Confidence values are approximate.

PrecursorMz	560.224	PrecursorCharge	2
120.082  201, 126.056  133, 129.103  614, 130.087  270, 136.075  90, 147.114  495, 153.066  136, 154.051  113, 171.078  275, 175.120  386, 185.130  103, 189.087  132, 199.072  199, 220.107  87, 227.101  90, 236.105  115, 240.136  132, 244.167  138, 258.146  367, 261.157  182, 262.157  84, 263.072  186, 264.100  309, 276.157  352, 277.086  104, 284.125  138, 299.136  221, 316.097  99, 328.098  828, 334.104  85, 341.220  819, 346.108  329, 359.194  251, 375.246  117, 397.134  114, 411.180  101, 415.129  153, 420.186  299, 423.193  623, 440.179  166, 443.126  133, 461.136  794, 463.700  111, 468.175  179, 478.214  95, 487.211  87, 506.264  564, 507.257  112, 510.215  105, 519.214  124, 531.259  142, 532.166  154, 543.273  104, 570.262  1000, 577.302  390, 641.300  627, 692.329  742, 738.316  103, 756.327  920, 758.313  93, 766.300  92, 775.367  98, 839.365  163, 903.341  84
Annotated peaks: 147.114: y1+, 276.157: y2+, 423.193: y3+, 570.262: y4+, 641.300: y5+, 756.327: y6+, 129.103: y1-H2O+, 130.087: y1-NH3+, 258.146: y2-H2O+, 359.194: y3-CH4SO+, 506.264: y4-CH4SO+, 577.302: y5-CH4SO+, 692.329: y6-CH4SO+, 738.316: y6-H2O+, 839.365: y7-CH4SO+, 199.072: b2-H2O+, 346.108: b3-H2O+, 461.136: b4-H2O+, 189.087: a2+, 120.082: imm F
Proposed peptides:
#1 ESM(ox)DAFM(ox)EK 0.99
Modifications: oxidation on M3 and oxidation on M7; Intensity explained: 55%; Stretches of unproven order: E1-M3

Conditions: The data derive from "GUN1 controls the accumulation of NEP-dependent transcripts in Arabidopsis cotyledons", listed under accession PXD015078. Material from Arabidopsis thaliana was analysed. Soluble proteins from ground 6 DAS seedlings in HEPES buffer, short SDS-PAGE, in-gel trypsin digestion; nanoLC on a 40 cm C18 column, 60 min gradient, Q Exactive HF DDA (top 30). The peptides result from digestion with trypsin.